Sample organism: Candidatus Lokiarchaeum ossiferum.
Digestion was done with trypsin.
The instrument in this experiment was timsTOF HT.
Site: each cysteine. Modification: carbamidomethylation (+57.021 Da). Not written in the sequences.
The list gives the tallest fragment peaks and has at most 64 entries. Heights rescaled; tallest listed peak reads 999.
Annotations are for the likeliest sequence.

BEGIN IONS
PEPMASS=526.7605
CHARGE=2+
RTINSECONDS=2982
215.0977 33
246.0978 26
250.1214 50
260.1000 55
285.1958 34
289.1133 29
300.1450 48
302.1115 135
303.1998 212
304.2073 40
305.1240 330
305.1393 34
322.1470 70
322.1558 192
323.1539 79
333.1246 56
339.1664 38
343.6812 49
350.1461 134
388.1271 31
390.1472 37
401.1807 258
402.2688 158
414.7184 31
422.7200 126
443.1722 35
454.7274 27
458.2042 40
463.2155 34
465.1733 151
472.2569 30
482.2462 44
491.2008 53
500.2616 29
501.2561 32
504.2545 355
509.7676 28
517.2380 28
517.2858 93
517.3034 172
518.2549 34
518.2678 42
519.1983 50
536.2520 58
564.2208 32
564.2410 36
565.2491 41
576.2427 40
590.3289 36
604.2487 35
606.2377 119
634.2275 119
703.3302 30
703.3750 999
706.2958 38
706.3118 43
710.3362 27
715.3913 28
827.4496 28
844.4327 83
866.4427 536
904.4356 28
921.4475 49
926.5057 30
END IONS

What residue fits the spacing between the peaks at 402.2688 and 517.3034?
With a residue mass of 115.0269, aspartate (D) matches the gap of 115.0346.

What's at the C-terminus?
Lysine (K)

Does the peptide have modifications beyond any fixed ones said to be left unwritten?
None.

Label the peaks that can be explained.
303.20 is y(3), 402.27 is y(4), 517.30 is y(5), 703.38 is y(6), 866.44 is y(7), 350.15 is b(2), 500.26 is y(5)-NH3, 343.68 is y(6)-NH3 2+, 322.16 is a(2), 518.25 is precursor-NH3 2+, 302.11 is int WD, 401.18 is int WDV, 465.17 is int YWD, 564.24 is int YWDV

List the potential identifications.
- WYWDVVGK, probability 99%